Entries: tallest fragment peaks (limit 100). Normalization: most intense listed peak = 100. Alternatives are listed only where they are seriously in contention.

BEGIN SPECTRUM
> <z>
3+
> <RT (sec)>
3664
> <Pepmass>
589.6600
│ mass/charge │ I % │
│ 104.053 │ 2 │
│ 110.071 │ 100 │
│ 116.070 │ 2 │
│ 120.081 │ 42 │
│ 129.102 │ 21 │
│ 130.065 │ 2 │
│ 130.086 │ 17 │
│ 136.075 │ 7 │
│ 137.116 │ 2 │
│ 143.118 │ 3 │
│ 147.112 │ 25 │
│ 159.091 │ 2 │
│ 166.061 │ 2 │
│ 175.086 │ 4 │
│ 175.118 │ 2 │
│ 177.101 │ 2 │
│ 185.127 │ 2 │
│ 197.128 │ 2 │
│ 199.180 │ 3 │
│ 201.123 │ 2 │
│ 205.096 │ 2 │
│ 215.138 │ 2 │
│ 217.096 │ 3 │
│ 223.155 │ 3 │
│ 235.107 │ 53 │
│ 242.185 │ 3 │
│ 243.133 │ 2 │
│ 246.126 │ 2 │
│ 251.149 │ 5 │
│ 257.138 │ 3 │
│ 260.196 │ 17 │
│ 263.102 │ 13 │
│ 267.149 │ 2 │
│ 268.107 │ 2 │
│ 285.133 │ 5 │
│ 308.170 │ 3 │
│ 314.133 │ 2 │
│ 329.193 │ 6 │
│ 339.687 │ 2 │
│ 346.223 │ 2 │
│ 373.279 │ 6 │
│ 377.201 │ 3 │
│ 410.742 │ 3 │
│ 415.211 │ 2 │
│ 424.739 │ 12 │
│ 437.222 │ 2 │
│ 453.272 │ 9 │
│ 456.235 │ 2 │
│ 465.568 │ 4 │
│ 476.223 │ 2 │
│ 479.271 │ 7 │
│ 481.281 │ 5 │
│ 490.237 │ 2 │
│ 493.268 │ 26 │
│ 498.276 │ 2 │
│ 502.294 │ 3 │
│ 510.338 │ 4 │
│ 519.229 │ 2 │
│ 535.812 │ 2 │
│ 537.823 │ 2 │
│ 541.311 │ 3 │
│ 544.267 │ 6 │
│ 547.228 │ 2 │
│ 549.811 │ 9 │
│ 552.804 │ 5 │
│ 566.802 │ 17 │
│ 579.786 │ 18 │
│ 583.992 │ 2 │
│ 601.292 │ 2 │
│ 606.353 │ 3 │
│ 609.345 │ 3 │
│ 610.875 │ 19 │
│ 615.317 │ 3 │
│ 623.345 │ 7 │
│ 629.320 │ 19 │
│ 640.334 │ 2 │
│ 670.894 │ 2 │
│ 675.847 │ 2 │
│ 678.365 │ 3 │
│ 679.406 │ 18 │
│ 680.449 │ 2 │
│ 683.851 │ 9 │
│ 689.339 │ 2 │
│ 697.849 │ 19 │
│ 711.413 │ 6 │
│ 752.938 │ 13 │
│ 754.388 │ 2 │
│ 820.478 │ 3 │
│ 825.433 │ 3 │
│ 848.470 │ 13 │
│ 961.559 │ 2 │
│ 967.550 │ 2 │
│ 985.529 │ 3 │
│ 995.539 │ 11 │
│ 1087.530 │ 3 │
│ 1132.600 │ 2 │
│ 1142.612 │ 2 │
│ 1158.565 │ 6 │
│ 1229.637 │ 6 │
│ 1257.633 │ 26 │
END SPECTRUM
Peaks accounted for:
110.071: immonium H
120.081: immonium F
129.102: y(1)-H2O+
130.086: y(1)-NH3+
147.112: y(1)+
223.155: int(HL-CO)
235.107: a(2)+
242.185: y(2)-H2O+
251.149: int(HL)
257.138: int(FH-CO)
260.196: y(2)+
263.102: b(2)+
285.133: int(FH)
308.170: int(HGL)
373.279: y(3)+
437.222: b(7)++
453.272: y(12)+++
502.294: y(13)+++
510.338: y(4)+
519.229: a(4)+
544.267: b(9)++
547.228: b(4)+
579.786: b(10)++
610.875: y(11)++
629.320: b(11)++
670.894: y(12)-NH3++
679.406: y(12)++
680.449: y(6)+
689.339: b(12)-NH3++
697.849: b(12)++
752.938: y(13)++
754.388: b(13)++
1087.530: b(9)+
1158.565: b(10)+
1229.637: a(11)+
1257.633: b(11)+
Rank 1: DFFHGLRVDAVHLLK
Assignment confidence: firm, 99%
Mods: none | Calculated mass: 1765.9628 Da | Mass error: -2.6 ppm | Source protein: RNA-binding protein 12 (RBM12, Q9NTZ6) | Residues: 322-336 | Organism: Homo sapiens | Neutral mass: 1765.958 Da | Residues whose order the peaks leave open: D1-F2, G5-R7, V8-D9

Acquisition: Sample source (organism): Homo sapiens. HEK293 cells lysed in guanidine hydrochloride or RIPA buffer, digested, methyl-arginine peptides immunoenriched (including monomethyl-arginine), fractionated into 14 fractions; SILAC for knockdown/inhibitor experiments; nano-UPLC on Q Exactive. Digested with trypsin. Fragmentation mode: HCD.